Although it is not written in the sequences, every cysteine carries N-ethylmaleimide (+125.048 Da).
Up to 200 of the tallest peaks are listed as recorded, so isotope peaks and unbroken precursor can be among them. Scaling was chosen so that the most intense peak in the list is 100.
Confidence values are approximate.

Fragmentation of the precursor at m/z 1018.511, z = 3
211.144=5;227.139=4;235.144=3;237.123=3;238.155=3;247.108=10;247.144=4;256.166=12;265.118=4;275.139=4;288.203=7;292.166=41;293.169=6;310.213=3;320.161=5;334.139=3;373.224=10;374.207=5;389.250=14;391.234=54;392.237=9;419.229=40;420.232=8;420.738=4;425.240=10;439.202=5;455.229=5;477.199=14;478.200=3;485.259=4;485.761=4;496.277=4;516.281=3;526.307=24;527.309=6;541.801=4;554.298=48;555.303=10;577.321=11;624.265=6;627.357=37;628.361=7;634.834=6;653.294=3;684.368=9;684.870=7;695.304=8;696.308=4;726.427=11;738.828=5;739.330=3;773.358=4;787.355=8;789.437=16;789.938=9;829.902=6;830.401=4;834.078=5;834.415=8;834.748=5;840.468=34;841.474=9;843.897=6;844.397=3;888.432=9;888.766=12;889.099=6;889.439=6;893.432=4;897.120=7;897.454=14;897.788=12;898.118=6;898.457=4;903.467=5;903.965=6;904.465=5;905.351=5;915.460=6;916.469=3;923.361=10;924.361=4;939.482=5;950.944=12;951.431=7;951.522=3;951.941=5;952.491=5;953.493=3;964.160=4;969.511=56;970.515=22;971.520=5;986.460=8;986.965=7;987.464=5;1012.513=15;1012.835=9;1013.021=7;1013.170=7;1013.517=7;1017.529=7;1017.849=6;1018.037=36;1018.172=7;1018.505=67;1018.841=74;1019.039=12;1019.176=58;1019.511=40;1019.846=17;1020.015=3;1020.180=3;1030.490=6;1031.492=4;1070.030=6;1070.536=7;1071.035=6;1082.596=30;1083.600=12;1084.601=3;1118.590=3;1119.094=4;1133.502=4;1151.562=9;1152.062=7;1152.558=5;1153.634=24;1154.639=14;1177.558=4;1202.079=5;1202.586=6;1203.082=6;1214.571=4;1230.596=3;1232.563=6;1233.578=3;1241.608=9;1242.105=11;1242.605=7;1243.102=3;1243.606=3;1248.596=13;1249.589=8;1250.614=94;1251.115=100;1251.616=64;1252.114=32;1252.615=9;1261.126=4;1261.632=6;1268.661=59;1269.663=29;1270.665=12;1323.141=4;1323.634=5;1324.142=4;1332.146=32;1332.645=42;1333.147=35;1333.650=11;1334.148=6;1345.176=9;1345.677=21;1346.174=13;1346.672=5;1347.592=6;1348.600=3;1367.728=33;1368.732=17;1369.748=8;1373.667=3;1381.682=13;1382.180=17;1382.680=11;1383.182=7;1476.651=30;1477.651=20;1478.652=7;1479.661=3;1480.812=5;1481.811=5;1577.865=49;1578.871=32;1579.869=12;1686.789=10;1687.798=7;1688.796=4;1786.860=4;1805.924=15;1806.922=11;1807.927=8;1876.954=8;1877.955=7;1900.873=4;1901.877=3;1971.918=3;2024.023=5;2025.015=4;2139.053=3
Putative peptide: YKVYPTYDFACPIVDAIENVTHTLR, 99%
Monoisotopic mass: 3052.5004 Da; Matched intensity: 83%; Backbone bonds with an ion: 22 of 24; Source protein: Bifunctional glutamate/proline--tRNA ligase (GluProRS, P28668); Position in protein: 377-401; Neutral mass: 3052.511 Da; Residues the ladder does not order: Y1-K2, L24-R25
Matched peaks:
211.144 int PI
237.123 int TY-CO
247.108 int TY-H2O
265.118 int TY
275.139 b2-NH3
288.203 y2
292.166 b2
293.169 b2 13C
310.213 int PIV
334.139 int DFA
373.224 b3-H2O
374.207 b3-NH3
389.250 y3
391.234 b3
392.237 b3 13C
425.240 int PIVD
439.202 int CPI
477.199 int PTYD
478.200 int PTYD 13C
485.259 y8^2
485.761 y8^2 13C
496.277 int PIVDA
526.307 y4
527.309 y4 13C
541.801 y9^2
554.298 b4
555.303 b4 13C
577.321 y10^2
624.265 int PTYDF
627.357 y5
628.361 y5 13C
634.834 y11^2
684.368 y12^2
684.870 y12^2 13C
695.304 int PTYDFA
696.308 int PTYDFA 13C
726.427 y6
738.828 b11^2
739.330 b11^2 13C
787.355 b12^2
789.437 y14^2
789.938 y14^2 13C
840.468 y7
841.474 y7 13C
843.897 b13^2
844.397 b13^2 13C
888.432 y22^3
888.766 y22^3 13C
889.099 y22^3 13C2
889.439 y22^3 13C3
893.432 b14^2
897.454 b7-H2O
898.457 b7-H2O 13C
903.467 y15^2
903.965 y15^2 13C
904.465 y15^2 13C2
915.460 b7
916.469 b7 13C
950.944 b15^2
952.491 y8-NH3
953.493 y8-NH3 13C
969.511 y8
970.515 y8 13C
971.520 y8 13C2
986.460 b16^2
986.965 b16^2 13C
987.464 b16^2 13C2
1012.513 y17^2
1012.835 prec-NH3^3
1013.021 y17^2 13C
1013.170 prec-NH3^3 13C
1013.517 y17^2 13C2
1018.505 prec^3
1018.841 prec^3 13C
1019.176 prec^3 13C2
1019.511 prec^3 13C3
1030.490 b8
1031.492 b8 13C
1070.030 y18^2
1070.536 y18^2 13C
1071.035 y18^2 13C2
1082.596 y9
1083.600 y9 13C
1084.601 y9 13C2
1151.562 y19^2
1152.062 y19^2 13C
1152.558 y19^2 13C2
1153.634 y10
1154.639 y10 13C
1177.558 b9
1202.079 y20^2
1202.586 y20^2 13C
1203.082 y20^2 13C2
1241.608 y21-H2O^2
1242.105 y21-H2O^2 13C
1242.605 y21-H2O^2 13C2
1243.102 y21-H2O^2 13C3
1248.596 b10
1249.589 b10 13C
1250.614 y21^2
1251.115 y21^2 13C
1251.616 y21^2 13C2
1252.114 y21^2 13C3
1268.661 y11
1269.663 y11 13C
1270.665 y11 13C2
1323.141 y22-H2O^2
1323.634 y22-H2O^2 13C
1324.142 y22-H2O^2 13C2
1332.146 y22^2
1332.645 y22^2 13C
1333.147 y22^2 13C2
1333.650 y22^2 13C3
1367.728 y12
1368.732 y12 13C
1381.682 y23^2
1382.180 y23^2 13C
1382.680 y23^2 13C2
1383.182 y23^2 13C3
1476.651 b11
1477.651 b11 13C
1478.652 b11 13C2
1479.661 b11 13C3
1480.812 y13
1481.811 y13 13C
1577.865 y14
1578.871 y14 13C
1579.869 y14 13C2
1686.789 b13
1687.798 b13 13C
1688.796 b13 13C2
1805.924 y15
1806.922 y15 13C
1807.927 y15 13C2
1876.954 y16
1877.955 y16 13C
1900.873 b15
1901.877 b15 13C
1971.918 b16
2024.023 y17
2025.015 y17 13C
2139.053 y18

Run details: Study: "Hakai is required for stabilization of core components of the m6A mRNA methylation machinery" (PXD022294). The biological material was derived from Drosophila melanogaster. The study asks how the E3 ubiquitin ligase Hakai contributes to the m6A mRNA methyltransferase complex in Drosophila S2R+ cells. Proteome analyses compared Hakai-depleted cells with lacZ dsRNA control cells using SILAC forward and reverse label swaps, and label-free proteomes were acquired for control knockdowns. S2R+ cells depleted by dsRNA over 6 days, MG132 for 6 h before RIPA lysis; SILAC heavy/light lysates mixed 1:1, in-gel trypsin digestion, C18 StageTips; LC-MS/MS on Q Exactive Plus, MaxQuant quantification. The sample: strain: S2R+; material: cells; genotype: control knockdown (lacZ dsRNA). The protein sample was treated with trypsin for digestion. Fragmentation by HCD; spectra measured on Q Exactive Plus.